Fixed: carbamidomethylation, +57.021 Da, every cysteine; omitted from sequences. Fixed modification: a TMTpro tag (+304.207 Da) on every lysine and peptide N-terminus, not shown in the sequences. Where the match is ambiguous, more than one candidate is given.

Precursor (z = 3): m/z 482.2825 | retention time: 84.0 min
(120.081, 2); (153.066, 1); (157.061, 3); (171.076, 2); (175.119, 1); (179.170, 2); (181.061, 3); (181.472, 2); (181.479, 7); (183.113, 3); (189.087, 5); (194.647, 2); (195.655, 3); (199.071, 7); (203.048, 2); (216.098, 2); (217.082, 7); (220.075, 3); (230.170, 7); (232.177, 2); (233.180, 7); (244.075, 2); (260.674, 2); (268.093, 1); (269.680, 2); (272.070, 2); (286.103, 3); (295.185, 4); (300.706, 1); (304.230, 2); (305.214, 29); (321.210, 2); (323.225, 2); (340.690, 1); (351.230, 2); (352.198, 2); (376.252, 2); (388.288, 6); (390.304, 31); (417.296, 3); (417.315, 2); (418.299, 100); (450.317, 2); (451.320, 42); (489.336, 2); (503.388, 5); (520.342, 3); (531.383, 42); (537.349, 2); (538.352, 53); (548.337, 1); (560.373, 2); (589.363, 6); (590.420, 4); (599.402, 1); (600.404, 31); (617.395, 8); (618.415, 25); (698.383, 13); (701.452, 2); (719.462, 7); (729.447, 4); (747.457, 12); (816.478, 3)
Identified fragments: [(451.320, "y1 +K"), (538.352, "y2 +S"), (269.680, "y2 2+"), (698.383, "y3 +C"), (418.299, "b1 +I"), (531.383, "b2 +I"), (618.415, "b3 +S"), (747.457, "b4 +E"), (520.342, "y2-H2O"), (260.674, "y2-H2O 2+"), (340.690, "y3-H2O 2+"), (600.404, "b3-H2O"), (729.447, "b4-H2O"), (390.304, "a1"), (503.388, "a2"), (590.420, "a3"), (719.462, "a4"), (189.087, "int. SE-CO"), (199.071, "int. SE-H2O"), (217.082, "int. SE"), (305.214, "tag ion")]
Sequences that fit:
- IISECSK (prob. 95%)
Theoretical neutral mass: 1443.8252 Da; Matched intensity: 78%; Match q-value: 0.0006

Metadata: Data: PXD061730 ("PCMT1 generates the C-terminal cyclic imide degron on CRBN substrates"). Species in the dataset: Homo sapiens and Mus musculus. The study tests whether the enzyme PCMT1 forms the C-terminal cyclic imide degron recognised by cereblon (CRBN), and how PCMT1 and CRBN regulate substrates such as GLUL and PPA1. The deposited runs are high-pH fractions of one TMT-multiplexed proteome of hippocampus from wild-type and Crbn knockout mice, with 4 mice per genotype. Experimental condition: run type: fraction series; material: hippocampus; tmt channels: wild type and Crbn knockout mice (4 each); fraction: 10. Cleavage enzyme: trypsin. Setup: Orbitrap Eclipse, HCD.